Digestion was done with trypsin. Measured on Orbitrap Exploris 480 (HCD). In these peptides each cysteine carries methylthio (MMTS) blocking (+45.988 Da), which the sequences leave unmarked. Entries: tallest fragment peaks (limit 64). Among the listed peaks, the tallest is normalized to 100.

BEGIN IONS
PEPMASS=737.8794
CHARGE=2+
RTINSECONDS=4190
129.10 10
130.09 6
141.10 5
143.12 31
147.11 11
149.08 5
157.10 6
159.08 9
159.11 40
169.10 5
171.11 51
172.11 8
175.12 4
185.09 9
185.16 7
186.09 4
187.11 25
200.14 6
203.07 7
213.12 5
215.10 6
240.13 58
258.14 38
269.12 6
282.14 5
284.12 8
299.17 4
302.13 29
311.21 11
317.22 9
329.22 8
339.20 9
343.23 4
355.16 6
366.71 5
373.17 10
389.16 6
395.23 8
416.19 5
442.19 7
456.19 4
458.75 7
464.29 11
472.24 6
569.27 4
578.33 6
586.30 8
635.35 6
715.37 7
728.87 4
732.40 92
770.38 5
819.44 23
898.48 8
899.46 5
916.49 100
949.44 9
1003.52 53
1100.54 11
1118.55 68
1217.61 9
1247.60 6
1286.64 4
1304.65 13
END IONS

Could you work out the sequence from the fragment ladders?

Converting the precursor at m/z 737.8794 (2+) to neutral mass gives 1473.744 Da.

y series, C-terminal end first, starting from the mass of water plus a proton (19.018):
y1 147.11: +128.09 = K
y3 317.22: +170.11 = a gap that may be A + V, or G + L/I (this step gives no order)
y4 464.29: +147.07 = F
y5 578.33: +114.04 = N
y6 635.35: +57.02 = G
y7 732.40: +97.05 = P
y8 819.44: +87.04 = S
y9 916.49: +97.05 = P
y10 1003.52: +87.03 = S
y11 1118.55: +115.03 = D
y12 1217.61: +99.06 = V
y13 1304.65: +87.04 = S
Taking the last y ion from MH+ leaves 170.10 = a gap that may be A + V, or G + L/I (this step gives no order)

b series, reading in from the N-terminus, initial value a proton (1.007):
b2 171.11: +170.10 = a gap that may be A + V, or G + L/I (this step gives no order)
b3 258.14: +87.03 = S
b5 472.24: +214.10 = a gap that may be D + V (this step gives no order)

Putting the steps together: [170.10]SVDSPSPGNF[170.11]K. This is not a full sequence.

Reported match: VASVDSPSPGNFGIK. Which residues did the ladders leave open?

Gap 170.10 -> VA (170.106)
Gap 170.11 -> GI (170.106)
Peptide mass: 1473.746 Da (calculated).

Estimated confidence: 0.99
Fragment assignments: y1-H2O = 129.10, y1-NH3 = 130.09, a2 = 143.12, y1 = 147.11, int(SP-CO) = 157.10, int(AS) = 159.08, int(SV-CO) = 159.11, int(SV-H2O) = 169.10, b2 = 171.11, int(SP) = 185.09, int(SV) = 187.11, int(DS) = 203.07, int(VD) = 215.10, b3-H2O = 240.13, b3 = 258.14, int(PGN) = 269.12, int(PSP) = 282.14, int(SVD-H2O) = 284.12, int(SVD) = 302.13, y3 = 317.22, b4-H2O = 339.20, y7^2 = 366.71, int(ASVD) = 373.17, int(SVDS) = 389.16, int(PGNF) = 416.19, y9^2 = 458.75, y4 = 464.29, b5 = 472.24, y5 = 578.33, int(PGNFGI) = 586.30, y6 = 635.35, y7-NH3 = 715.37, p-H2O^2 = 728.87, y7 = 732.40, y8 = 819.44, y9-H2O = 898.48, y9-NH3 = 899.46, y9 = 916.49, y10 = 1003.52, y11-H2O = 1100.54, y11 = 1118.55, y12 = 1217.61, y13-H2O = 1286.64, y13 = 1304.65